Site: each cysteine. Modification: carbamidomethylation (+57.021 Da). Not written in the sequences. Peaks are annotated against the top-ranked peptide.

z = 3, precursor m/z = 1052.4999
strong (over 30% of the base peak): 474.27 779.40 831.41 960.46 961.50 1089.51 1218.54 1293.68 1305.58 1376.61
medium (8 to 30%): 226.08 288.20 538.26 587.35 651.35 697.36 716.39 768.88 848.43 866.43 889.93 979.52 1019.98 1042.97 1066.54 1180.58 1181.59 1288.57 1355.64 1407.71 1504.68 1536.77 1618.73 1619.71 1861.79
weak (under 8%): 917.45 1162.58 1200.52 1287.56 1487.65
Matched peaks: 288.20: y2 +LR, 474.27: y4 +GE, 587.35: y5 +L, 716.39: y6 +E, 831.41: y7 +D, 960.46: y8 +E, 1089.51: y9 +E, 1218.54: y10 +E, 1305.58: y11 +S, 1376.61: y12 +A, 1504.68: y13 +Q, 1618.73: y14 +N, 1861.79: y16 +NE, 538.26: b5, 651.35: b6 +L, 779.40: b7 +Q, 866.43: b8 +S, 979.52: b9 +I, 1066.54: b10 +S, 1180.58: b11 +N, 1293.68: b12 +L, 1407.71: b13 +N, 1536.77: b14 +E, 768.88: b14^2, 889.93: b16^2 +NQ, 1200.52: y10-H2O, 1287.56: y11-H2O, 1288.57: y11-NH3, 1487.65: y13-NH3, 848.43: b8-H2O, 961.50: b9-H2O, 1162.58: b11-H2O, 1181.59: b11 M+1
Rank 1: IAESHLQSISNLNENQASEEEDELGELR with an M+1 precursor (fairly confident, 90%)
Mods: none
Theoretical neutral mass: 3153.4698 Da
Matched intensity: 91%
Protein's organism: Homo sapiens
Measured neutral mass: 3154.478 Da (M+1 peak)

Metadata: This one is from Homo sapiens. Sample conditions: material: colon mucosal biopsy (sigmoid colon); clinical group: healthy; treatment: RNAlater; time: 0 min before stabilization; method: label-free nanoLC-MS/MS, Q Exactive Plus, positive HCD. The proteins were cleaved with trypsin. Fragmentation = HCD.